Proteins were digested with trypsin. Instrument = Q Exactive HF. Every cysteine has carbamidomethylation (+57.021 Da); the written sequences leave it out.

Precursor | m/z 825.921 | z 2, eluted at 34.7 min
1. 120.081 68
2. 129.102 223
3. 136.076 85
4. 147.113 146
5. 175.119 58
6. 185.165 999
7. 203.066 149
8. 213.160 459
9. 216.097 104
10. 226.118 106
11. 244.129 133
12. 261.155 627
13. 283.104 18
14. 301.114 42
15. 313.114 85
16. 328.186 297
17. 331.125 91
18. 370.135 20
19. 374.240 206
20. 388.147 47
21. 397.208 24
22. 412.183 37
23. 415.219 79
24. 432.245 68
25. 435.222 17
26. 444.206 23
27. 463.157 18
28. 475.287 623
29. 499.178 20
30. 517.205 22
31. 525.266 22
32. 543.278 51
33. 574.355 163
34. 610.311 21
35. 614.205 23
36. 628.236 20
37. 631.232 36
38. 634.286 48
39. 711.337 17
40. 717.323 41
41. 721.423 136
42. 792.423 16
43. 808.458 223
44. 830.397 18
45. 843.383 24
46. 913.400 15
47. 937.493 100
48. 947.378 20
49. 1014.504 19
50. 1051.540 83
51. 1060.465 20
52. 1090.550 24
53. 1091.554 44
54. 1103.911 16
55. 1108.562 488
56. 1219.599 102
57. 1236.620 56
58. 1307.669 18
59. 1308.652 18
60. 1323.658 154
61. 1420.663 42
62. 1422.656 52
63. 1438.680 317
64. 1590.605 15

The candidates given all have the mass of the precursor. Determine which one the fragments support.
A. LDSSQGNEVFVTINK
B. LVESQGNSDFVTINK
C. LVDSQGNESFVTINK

Candidate C. Matched ions (b and y): 6 for A, 8 for B and 18 for C.

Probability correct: 99%
Assignments: 185.165 [a2]; 261.155 [y2]; 475.287 [y4]; 1108.562 [y10]; 213.160 [b2]; 1438.680 [y13]; 328.186 [b3]; 129.102 [y1-H2O]; 808.458 [y7]; 374.240 [y3]; 574.355 [y5]; 1323.658 [y12]; 203.066 [internal DS]; 147.113 [y1]; 721.423 [y6]; 244.129 [y2-NH3]; 216.097 [internal SQ]; 1219.599 [y11-NH3]; 937.493 [y8]; 331.125 [internal DSQ]; 313.114 [internal DSQ-H2O]; 1051.540 [y9]; 415.219 [b4]; 120.081 [imm(F)]; 1236.620 [y11]; 543.278 [b5]; 388.147 [internal DSQG]; 1420.663 [y13-H2O]; 301.114 [internal GNE]; 843.383 [b8]; 1090.550 [y10-H2O]; 397.208 [b4-H2O]; 525.266 [b5-H2O]; 1060.465 [b10-NH3]; 283.104 [internal GNE-H2O]; 435.222 [internal SFVT]; 711.337 [y13-NH3++]